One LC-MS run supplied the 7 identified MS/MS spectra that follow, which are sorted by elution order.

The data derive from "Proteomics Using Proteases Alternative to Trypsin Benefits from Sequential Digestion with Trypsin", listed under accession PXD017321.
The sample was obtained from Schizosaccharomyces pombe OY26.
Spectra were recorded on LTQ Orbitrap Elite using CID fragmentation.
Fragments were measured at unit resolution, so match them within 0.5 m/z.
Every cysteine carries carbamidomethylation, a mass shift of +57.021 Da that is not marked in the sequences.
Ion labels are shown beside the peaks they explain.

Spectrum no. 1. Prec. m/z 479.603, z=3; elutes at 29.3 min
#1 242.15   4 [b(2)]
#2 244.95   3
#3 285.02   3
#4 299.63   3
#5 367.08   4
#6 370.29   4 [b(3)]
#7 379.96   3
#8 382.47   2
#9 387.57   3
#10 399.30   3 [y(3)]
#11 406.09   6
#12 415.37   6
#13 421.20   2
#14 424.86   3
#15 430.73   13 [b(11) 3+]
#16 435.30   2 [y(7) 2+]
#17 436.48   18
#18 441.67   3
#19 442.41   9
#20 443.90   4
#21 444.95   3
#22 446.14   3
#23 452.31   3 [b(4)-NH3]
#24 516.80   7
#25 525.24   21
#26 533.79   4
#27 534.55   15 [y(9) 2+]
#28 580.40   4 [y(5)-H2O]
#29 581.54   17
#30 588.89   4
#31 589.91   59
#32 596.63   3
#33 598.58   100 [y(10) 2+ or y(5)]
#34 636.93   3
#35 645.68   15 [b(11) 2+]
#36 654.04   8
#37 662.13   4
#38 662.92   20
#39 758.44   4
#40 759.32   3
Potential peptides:
#1 IKQVVRDAKNHE - 0.99
PTMs: none | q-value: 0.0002 | Source protein: Vigilin 1 (vgl1, O59810) | Protein's organism: Schizosaccharomyces pombe | Measured neutral mass: 1435.787 Da | Residues the ladder does not order: I1-K2, R6-K9, N10-H11

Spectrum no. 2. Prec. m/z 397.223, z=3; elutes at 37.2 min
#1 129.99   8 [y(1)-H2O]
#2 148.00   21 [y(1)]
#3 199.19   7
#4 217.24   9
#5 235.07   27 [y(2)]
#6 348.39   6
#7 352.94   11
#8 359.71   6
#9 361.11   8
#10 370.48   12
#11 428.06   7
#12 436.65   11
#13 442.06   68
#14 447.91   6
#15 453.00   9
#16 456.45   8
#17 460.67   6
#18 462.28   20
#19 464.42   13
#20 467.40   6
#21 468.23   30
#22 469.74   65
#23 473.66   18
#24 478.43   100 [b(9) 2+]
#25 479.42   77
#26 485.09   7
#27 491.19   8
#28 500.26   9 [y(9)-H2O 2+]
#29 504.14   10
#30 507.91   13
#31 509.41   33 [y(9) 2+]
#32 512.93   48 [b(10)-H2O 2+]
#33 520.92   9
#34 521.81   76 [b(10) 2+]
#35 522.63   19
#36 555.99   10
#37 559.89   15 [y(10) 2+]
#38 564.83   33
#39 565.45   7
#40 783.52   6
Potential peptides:
#1 ATKTLNRGISE - 0.99
PTMs: none | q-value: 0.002 | Source protein: 13 kDa ribonucleoprotein-associated protein (snu13, O74690) | Protein's organism: Schizosaccharomyces pombe | Measured neutral mass: 1188.647 Da | Residues the ladder does not order: K3-I9

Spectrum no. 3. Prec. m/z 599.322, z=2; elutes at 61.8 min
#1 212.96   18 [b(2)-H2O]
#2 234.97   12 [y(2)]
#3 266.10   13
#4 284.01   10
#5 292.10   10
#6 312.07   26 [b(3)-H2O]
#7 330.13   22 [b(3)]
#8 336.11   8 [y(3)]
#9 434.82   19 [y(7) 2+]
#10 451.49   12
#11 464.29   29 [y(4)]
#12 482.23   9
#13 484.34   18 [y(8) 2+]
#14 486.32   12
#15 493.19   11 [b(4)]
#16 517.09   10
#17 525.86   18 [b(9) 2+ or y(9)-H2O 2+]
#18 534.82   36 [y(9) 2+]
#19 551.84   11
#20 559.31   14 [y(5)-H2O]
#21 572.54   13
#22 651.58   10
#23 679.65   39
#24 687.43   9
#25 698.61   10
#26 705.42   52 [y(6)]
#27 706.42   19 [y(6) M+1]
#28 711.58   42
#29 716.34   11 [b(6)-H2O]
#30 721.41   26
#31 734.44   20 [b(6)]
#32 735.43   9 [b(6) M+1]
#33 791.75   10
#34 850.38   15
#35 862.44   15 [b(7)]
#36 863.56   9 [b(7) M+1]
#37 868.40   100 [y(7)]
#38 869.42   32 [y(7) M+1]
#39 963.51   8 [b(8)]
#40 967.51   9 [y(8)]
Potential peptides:
#1 [Acetyl]-STVYKLKTSE - 0.99
PTMs: acetylation on the N-terminus | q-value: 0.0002 | Source protein: Ribosome biogenesis protein brx1 (brx1, Q9HGL6) | Protein's organism: Schizosaccharomyces pombe | Measured neutral mass: 1196.629 Da | Residues the ladder does not order: K5-L6, S9-E10

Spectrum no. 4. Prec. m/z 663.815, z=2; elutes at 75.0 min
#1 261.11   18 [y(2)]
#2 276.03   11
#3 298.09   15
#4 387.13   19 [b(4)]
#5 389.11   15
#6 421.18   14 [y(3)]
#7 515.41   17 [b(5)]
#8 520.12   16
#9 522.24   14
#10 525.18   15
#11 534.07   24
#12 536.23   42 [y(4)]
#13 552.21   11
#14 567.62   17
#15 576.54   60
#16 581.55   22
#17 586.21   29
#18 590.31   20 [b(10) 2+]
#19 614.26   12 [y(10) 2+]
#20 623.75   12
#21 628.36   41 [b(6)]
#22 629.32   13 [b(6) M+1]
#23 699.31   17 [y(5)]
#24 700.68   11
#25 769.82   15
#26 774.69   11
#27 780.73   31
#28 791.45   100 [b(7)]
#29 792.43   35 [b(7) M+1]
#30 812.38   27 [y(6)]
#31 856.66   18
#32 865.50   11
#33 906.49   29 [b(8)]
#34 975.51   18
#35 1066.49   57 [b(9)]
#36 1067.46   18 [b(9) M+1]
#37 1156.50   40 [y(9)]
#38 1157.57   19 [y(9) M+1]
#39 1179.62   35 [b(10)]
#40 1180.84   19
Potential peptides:
#1 VADTKLYDCLE - 0.99
PTMs: only the fixed ones | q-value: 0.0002 | Source protein: Protein psi1 (psi1, Q09912) | Protein's organism: Schizosaccharomyces pombe | Measured neutral mass: 1325.615 Da | Residues the ladder does not order: D3-T4

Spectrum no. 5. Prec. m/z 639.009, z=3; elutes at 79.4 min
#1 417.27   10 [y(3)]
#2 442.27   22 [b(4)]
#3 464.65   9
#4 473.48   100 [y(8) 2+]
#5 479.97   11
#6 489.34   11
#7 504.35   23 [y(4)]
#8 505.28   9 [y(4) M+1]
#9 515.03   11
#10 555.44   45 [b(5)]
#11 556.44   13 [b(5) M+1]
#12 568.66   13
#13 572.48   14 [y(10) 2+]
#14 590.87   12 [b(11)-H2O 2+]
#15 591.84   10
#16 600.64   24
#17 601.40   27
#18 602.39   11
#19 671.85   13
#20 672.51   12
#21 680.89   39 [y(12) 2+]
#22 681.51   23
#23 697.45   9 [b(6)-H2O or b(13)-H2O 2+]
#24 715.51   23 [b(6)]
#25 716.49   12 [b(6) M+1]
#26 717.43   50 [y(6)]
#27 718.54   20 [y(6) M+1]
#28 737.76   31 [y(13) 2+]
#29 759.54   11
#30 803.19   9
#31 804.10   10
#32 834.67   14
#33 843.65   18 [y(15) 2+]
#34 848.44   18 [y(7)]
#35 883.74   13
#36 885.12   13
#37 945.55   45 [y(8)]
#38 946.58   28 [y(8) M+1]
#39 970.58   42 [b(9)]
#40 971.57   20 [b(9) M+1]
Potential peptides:
#1 TKVLICGPTPMVNSLRE - 0.99
PTMs: only the fixed ones | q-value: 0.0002 | Source protein: NADH-cytochrome b5 reductase 1 (cbr1, O74557) | Protein's organism: Schizosaccharomyces pombe | Measured neutral mass: 1914.005 Da | Residues the ladder does not order: T1-K2, V3-L4, P8-T9, V12-N13, L15-E17

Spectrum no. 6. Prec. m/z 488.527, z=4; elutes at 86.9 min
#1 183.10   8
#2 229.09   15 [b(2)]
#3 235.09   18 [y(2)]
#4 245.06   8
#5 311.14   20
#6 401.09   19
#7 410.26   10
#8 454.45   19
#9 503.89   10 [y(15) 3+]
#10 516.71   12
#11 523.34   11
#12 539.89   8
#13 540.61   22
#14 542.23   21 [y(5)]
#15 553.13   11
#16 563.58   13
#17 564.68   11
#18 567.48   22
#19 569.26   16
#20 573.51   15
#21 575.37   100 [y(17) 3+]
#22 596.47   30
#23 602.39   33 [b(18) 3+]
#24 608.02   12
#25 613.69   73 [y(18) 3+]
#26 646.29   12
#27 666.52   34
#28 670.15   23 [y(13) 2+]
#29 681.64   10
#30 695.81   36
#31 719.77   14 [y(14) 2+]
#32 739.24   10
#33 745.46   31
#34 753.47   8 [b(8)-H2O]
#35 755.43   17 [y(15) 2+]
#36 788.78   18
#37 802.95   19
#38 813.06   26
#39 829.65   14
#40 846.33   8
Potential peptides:
#1 LDVDAVASKGKLLVHAVSE - 0.99
PTMs: none | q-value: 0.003 | Source protein: Carbamoyl phosphate synthase arginine-specific large chain, mitochondrial (arg4, O94313) | Protein's organism: Schizosaccharomyces pombe | Measured neutral mass: 1950.079 Da | Residues the ladder does not order: V3-D4, A7-V14, H15-V17

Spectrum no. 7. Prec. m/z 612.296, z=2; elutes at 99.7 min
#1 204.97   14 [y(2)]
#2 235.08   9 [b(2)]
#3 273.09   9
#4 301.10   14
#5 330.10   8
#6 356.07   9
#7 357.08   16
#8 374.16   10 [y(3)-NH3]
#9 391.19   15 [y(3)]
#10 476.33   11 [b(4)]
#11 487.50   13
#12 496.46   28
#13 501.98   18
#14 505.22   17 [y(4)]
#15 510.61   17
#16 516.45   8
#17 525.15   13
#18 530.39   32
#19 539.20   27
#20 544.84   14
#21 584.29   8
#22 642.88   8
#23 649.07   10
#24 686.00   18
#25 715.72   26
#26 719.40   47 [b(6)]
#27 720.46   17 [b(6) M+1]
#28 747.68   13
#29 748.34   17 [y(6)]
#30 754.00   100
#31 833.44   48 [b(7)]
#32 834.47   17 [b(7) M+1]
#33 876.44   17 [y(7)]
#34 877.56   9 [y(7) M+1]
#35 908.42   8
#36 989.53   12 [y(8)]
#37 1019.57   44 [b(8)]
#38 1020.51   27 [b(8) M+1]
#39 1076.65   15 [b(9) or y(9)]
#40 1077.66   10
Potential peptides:
#1 FSIKGWNWGE - 0.99
PTMs: none | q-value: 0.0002 | Source protein: FACT complex subunit pob3 (pob3, O94529) | Protein's organism: Schizosaccharomyces pombe | Measured neutral mass: 1222.577 Da | Residues the ladder does not order: F1-S2, G5-W6, G9-E10